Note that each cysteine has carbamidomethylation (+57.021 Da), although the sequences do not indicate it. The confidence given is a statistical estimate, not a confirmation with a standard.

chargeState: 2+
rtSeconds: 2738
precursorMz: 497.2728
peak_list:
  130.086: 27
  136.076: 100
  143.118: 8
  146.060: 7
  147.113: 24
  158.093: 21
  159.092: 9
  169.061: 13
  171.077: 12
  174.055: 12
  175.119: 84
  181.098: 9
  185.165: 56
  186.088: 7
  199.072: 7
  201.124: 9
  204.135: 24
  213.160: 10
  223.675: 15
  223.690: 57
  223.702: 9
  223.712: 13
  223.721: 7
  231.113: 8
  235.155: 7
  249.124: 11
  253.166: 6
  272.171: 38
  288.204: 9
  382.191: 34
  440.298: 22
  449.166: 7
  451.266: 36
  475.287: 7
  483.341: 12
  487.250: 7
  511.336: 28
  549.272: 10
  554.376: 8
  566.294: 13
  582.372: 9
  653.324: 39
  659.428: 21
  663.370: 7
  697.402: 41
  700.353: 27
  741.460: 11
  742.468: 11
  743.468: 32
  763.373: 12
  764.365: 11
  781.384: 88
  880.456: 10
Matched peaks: 175.12 is y1 +R, 288.20 is y2 +L, 451.27 is y3 +Y, 566.29 is y4 +D, 653.32 is y5 +S, 781.38 is y6 +Q, 880.46 is y7 +V, 213.16 is b2 +LV, 158.09 is y1-NH3, 549.27 is y4-NH3, 763.37 is y6-H2O, 764.37 is y6-NH3, 382.19 is y6-H2O 2+, 185.17 is a2, 136.08 is imm(Y)
Likeliest peptide: LVQSDYLR [very high, 99%]
Modified residues: none
Mass error: +2.0 ppm
Share of listed intensity explained: 47%
Taxon: Cajanus cajan
Order taken from the database: none

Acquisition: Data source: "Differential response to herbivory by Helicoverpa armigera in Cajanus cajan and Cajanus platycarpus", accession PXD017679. The sample material stems from Cajanus cajan. Recorded for this sample: material: leaf. The protease used was trypsin. Spectrometer: Q Exactive HF.